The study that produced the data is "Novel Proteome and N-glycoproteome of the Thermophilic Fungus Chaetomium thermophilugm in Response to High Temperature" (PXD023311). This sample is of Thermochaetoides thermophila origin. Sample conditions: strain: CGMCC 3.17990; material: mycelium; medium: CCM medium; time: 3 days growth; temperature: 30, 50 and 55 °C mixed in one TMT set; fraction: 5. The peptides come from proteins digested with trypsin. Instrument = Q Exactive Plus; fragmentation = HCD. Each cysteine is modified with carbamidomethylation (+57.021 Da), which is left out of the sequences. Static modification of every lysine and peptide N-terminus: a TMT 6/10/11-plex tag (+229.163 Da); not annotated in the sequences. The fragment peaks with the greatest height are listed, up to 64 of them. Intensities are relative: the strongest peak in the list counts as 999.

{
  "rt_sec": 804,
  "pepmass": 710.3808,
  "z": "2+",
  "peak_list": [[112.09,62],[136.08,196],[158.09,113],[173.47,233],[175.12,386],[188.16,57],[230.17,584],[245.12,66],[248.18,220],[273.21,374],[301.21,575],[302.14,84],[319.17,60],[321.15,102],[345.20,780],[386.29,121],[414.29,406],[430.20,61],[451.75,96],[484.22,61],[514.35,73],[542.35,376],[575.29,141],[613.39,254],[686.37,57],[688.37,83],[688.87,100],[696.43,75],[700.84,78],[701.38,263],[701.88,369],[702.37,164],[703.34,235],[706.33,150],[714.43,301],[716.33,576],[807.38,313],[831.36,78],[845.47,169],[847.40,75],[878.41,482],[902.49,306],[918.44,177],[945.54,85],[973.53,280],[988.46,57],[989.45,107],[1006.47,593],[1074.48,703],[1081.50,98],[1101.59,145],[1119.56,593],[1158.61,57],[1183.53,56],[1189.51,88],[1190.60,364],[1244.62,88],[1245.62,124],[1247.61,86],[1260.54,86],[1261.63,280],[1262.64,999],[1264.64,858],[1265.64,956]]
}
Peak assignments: y10 at 1006.47, y11 at 1119.56, cleaved tag at 230.17, b1 at 301.21, y9 at 878.41, b2 at 414.29, y1 at 175.12, b3 at 542.35, a1 at 273.21, prec-H2O 2+ M+1 at 701.88, y8 at 807.38, b7 at 902.49, b5 at 714.43, b8 at 973.53, prec-H2O 2+ at 701.38, b4 at 613.39, b6 at 845.47, y7 at 706.33, b9 at 1101.59, y6 at 575.29, a2 at 386.29, y1-NH3 at 158.09, y10-NH3 at 989.45, a8 at 945.54, y3-NH3 at 302.14, b5-H2O at 696.43, a3 at 514.35, y2-NH3 at 245.12, R-NH3 immonium at 112.09, y4-NH3 at 430.20, y3 at 319.17, b10 at 1158.61, y10-H2O at 988.46
Shortlist:
#1 ALQATMGAQGSR	confident
Modifications: only the fixed ones
Molecular formula: C55[13C]4H103N18[15N]O19S
Calculated mass: 1418.7503 Da
Error: -2.3 ppm
Share of listed intensity explained: 50%
Backbone bonds with an ion: 11 of 11
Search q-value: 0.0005
Residues the ladder does not order: none